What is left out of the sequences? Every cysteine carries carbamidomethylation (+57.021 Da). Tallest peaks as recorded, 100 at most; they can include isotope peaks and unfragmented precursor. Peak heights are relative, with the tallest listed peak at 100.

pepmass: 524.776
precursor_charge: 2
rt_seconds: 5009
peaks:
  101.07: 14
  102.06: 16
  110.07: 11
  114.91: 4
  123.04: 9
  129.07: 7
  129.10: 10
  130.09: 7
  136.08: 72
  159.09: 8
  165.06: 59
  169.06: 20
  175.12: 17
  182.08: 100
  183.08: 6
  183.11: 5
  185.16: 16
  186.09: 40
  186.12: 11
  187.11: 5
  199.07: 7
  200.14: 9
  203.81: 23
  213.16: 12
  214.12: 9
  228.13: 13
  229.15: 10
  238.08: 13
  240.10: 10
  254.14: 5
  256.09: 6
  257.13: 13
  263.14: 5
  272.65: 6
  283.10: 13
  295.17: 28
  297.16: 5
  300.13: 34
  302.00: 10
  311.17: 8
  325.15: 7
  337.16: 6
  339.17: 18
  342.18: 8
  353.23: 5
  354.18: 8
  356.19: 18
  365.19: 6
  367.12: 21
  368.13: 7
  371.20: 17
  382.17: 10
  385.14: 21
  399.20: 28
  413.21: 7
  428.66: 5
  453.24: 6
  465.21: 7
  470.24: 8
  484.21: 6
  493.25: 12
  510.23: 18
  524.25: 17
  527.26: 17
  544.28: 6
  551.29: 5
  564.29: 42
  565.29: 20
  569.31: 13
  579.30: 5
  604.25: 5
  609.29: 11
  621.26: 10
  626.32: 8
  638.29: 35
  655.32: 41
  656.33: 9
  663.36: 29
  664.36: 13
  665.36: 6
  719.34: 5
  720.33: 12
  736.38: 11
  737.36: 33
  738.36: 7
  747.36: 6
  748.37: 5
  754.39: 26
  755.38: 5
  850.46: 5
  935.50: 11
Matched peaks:
Q immonium: 101.07
Y immonium: 136.08
b2-NH3: 169.06
y1: 182.08
y1 isotope: 183.08
int. VI-CO: 185.16
b2: 186.09
int. NV-CO: 186.12
int. VQ-CO: 200.14
int. VI: 213.16
int. NV: 214.12
int. VQ: 228.13
int. QQ: 257.13
b3-NH3: 283.10
y2: 295.17
b3: 300.13
int. QNV: 342.18
int. VQQ: 356.19
a4: 371.20
b4-NH3: 382.17
b4: 399.20
int. QNVQ: 470.24
b5-NH3: 510.23
b5: 527.26
b6-NH3: 638.29
b6: 655.32
b6 isotope: 656.33
b7-H2O: 736.38
b7-NH3: 737.36
b7: 754.39
Proposed peptides:
1. GQNVQQVIY | 99%
Formula: C46H73N13O15
Share of listed intensity explained: 51%
Cleavages seen: 7 of 8
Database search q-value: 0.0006
Peptide ends: one end was not made by the enzyme

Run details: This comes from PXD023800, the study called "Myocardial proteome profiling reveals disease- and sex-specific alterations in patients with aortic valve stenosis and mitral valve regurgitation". The sample is from Homo sapiens. Conditions of this sample: run type: pooled QC; method: Q Exactive HF-X, label-free data-dependent acquisition, unfractionated. Proteins were subjected to digestion with trypsin. Fragmentation type: HCD.